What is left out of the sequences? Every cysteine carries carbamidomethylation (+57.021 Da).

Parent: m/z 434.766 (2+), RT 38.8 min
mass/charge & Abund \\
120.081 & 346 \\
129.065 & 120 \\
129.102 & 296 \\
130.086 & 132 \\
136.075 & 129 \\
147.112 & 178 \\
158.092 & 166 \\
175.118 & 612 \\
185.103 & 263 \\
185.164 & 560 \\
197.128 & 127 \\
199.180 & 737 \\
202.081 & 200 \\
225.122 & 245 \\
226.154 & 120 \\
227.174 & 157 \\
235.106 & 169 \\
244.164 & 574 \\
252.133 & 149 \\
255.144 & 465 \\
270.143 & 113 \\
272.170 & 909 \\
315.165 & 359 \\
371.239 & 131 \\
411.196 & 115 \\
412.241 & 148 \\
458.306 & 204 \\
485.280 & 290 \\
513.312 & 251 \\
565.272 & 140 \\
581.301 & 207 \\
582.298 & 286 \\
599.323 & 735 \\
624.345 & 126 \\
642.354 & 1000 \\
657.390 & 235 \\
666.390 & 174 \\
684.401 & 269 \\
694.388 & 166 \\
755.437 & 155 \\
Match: LIEQIPR (confident)
PTMs: none | Chemical formula: C39H69N11O11 | Share of listed intensity explained: 39% | Backbone bonds with an ion: 5 of 6 | Taxon: Saccharomyces cerevisiae | Residues the ladder does not order: Q4-I5
Assignments:
* 175.118 = y1+ +R
* 272.170 = y2+ +P
* 513.312 = y4+ +QI
* 642.354 = y5+ +E
* 755.437 = y6+ +I
* 227.174 = b2+ +LI
* 158.092 = y1-NH3+
* 255.144 = y2-NH3+
* 624.345 = y5-H2O+
* 199.180 = a2+

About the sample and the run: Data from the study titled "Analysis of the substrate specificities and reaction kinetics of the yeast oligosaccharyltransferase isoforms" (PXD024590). Sampled organism(s): Saccharomyces cerevisiae. The sample: strain: BY4742 derivative; material: purified oligosaccharyltransferase complex; genotype: OST3 complex only (ost6 deletion, OST3 overexpression, OST4-1D4 tag); extract: tryptic peptides, EndoH deglycosylated. Protein digestion was performed with trypsin. Fragmentation: HCD; instrument: Q Exactive.